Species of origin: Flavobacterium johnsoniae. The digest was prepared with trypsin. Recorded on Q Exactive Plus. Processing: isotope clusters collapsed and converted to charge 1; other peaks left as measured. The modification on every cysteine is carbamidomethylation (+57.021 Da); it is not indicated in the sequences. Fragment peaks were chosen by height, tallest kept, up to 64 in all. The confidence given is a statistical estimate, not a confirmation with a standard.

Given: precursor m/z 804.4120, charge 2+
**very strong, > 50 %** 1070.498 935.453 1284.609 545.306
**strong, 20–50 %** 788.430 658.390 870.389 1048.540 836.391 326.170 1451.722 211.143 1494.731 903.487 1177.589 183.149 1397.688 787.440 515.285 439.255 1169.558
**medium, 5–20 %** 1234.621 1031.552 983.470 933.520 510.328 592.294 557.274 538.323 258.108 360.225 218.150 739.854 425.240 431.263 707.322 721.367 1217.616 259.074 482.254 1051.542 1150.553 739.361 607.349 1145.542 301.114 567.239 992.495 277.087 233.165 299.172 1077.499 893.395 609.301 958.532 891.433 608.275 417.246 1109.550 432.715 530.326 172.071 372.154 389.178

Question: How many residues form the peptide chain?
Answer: Peptide length = 14 residues.

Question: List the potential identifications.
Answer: {"LPIDVSIYDSQETK": "99%"}

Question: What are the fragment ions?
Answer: a2 (183.149); b2 (211.143); internal PID (326.170); internal PIDV (425.240); b4 (439.255); a5 (510.328); b5 (538.323); y5 (592.294); b6-18 (607.349); y6 (707.322); y13-17^2+ (739.361); y7 (870.389); y8 (983.470); y9 (1070.498); y10 (1169.558); y11 (1284.609); y12 (1397.688); y13 (1494.731)